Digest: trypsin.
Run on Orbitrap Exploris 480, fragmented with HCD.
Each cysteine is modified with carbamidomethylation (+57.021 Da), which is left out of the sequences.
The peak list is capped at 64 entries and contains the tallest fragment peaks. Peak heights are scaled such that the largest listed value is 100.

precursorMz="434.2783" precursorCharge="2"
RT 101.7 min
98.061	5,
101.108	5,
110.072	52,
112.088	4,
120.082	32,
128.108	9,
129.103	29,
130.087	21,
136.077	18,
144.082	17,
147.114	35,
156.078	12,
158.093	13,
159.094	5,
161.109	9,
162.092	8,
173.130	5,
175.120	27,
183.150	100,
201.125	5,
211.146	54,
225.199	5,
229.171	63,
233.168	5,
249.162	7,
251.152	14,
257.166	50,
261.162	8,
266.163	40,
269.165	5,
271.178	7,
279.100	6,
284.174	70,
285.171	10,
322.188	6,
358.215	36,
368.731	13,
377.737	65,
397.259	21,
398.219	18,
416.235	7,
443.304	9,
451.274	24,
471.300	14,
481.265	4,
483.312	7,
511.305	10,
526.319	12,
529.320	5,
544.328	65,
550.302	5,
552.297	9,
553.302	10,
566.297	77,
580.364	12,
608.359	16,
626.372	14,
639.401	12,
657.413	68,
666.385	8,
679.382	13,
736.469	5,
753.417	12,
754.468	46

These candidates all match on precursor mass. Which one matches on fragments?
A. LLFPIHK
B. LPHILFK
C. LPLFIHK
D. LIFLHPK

C fits best.

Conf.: confident
Peak annotations: 101.108 (Imm-K); 110.072 (Imm-H); 120.082 (Imm-F); 129.103 (y1-H2O); 130.087 (y1-NH3); 147.114 (y1); 183.150 (a2); 211.146 (b2); 233.168 (internal-LF-CO); 251.152 (internal-IH); 261.162 (internal-LF); 266.163 (y2-H2O); 284.174 (y2); 358.215 (internal-PLF); 377.737 (y6++); 397.259 (y3); 398.219 (internal-FIH); 443.304 (a4); 471.300 (b4); 511.305 (internal-LFIH); 526.319 (y4-H2O); 544.328 (y4); 608.359 (internal-PLFIH); 657.413 (y5); 754.468 (y6)